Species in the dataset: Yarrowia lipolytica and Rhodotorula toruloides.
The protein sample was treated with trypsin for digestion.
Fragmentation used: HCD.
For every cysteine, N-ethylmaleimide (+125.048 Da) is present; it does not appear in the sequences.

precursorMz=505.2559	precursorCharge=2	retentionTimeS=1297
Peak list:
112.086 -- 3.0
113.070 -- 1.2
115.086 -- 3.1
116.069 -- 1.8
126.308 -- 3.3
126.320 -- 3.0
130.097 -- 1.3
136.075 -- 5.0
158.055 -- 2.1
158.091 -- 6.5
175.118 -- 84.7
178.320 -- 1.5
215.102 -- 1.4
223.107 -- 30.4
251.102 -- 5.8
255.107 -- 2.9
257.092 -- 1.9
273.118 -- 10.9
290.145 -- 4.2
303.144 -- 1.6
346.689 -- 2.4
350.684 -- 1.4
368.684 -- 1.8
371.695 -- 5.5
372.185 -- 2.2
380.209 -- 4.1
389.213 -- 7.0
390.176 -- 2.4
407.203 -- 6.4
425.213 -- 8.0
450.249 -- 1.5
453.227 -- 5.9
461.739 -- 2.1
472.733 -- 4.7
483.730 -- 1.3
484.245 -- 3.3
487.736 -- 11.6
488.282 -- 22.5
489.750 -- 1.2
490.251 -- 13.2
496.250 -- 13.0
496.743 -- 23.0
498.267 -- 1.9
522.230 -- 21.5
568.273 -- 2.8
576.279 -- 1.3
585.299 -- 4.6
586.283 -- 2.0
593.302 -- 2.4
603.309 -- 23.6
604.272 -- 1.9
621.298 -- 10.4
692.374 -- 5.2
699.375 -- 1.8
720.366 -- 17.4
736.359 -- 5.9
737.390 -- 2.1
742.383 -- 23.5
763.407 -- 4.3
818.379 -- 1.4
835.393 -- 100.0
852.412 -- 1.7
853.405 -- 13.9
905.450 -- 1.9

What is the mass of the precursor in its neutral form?
The calculation (m/z − 1.00728) × 2 returns 1008.497 Da.

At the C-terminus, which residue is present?
Residue: arginine (R).

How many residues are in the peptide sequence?
It has 8 residues.

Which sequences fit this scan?
SYRDVVDR (very strong)

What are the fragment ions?
112.086: imm(R-NH3); 136.075: imm(Y); 158.091: y1-NH3; 175.118: y1; 215.102: internal DV; 223.107: a2; 251.102: b2; 273.118: y2-NH3; 290.145: y2; 371.695: y6-NH3++; 372.185: y3-NH3; 380.209: y6++; 389.213: y3; 390.176: b3-NH3; 407.203: b3; 453.227: y7-NH3++; 461.739: y7++; 488.282: y4; 496.250: p-H2O++; 496.743: p-NH3++; 522.230: b4; 585.299: y5-H2O; 586.283: y5-NH3; 593.302: a5; 603.309: y5; 604.272: b5-NH3; 621.298: b5; 692.374: a6; 720.366: b6; 742.383: y6-NH3; 835.393: b7; 905.450: y7-NH3

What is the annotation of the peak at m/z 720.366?
At m/z 720.366: b6, corresponding to the first 6 residues (SYRDVV), charge 1+.

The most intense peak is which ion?
m/z: 835.393 | Ion: b7 | Description: the first 7 residues (SYRDVVD), charge 1+

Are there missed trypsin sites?
Yes; the enzyme missed 1, after R3.